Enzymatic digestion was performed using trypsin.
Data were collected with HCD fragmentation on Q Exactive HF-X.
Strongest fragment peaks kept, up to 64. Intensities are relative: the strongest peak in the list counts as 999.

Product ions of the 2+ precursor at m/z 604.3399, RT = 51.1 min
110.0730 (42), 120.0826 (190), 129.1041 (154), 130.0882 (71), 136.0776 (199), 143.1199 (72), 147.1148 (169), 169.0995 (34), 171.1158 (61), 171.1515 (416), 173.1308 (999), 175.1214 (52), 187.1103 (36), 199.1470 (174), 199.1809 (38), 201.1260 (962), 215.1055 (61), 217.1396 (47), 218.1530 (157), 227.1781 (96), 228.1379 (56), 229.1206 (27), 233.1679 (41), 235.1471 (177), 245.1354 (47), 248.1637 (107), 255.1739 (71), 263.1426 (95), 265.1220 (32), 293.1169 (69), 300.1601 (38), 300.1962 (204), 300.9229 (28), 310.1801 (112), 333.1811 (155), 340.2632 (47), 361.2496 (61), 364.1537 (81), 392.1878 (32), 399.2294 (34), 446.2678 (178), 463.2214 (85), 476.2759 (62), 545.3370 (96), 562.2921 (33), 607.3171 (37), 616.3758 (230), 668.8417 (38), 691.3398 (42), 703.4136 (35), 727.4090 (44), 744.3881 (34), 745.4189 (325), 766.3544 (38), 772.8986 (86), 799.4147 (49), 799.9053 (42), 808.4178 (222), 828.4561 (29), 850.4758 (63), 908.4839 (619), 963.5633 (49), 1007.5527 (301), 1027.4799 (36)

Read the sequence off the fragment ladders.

Since the precursor at m/z 604.3399 has charge 2+, its neutral mass is 1206.665 Da.

Reading the y ions from the C-terminus, with water plus a proton (19.018) as the start:
y1 147.1148: +128.0970 = K
y2 218.1530: +71.0382 = A
y3 333.1811: +115.0281 = D
y4 446.2678: +113.0867 = L/I
y5 545.3370: +99.0692 = V
y6 616.3758: +71.0388 = A
y7 745.4189: +129.0431 = E
y8 908.4839: +163.0650 = Y
y9 1007.5527: +99.0688 = V
Whole peptide (MH+) minus the last y ion: 200.12 = perhaps L/I + S, or T + V (order unknown)

b ions read from the N-terminal end; the starting point is a proton (1.007):
b2 201.1260: +200.1187 = perhaps L/I + S, or T + V (order unknown)
b3 300.1962: +99.0702 = V

From these steps alone: [200.1187]VYEAVLDAK. Mass does not tell L from I, so L stands for either.

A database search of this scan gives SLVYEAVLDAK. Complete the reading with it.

200.1187 Da is SL, whose residues add up to 200.116.
Its calculated mass is 1206.650 Da, and the precursor gives 1206.665.

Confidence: 0.99
Annotated peaks: 129.1041 y1-H2O | 130.0882 y1-NH3 | 136.0776 Imm-Y | 143.1199 AV-CO internal | 147.1148 y1 | 171.1158 AV internal | 173.1308 a2 | 201.1260 b2 | 218.1530 y2 | 229.1206 LD internal | 235.1471 VY-CO internal | 263.1426 VY internal | 265.1220 YE-CO internal | 293.1169 YE internal | 300.1601 EAV internal | 300.1962 b3 | 333.1811 y3 | 364.1537 YEA internal | 392.1878 VYE internal | 399.2294 AVLD internal | 446.2678 y4 | 463.2214 VYEA internal | 545.3370 y5 | 616.3758 y6 | 727.4090 y7-H2O | 745.4189 y7 | 908.4839 y8 | 1007.5527 y9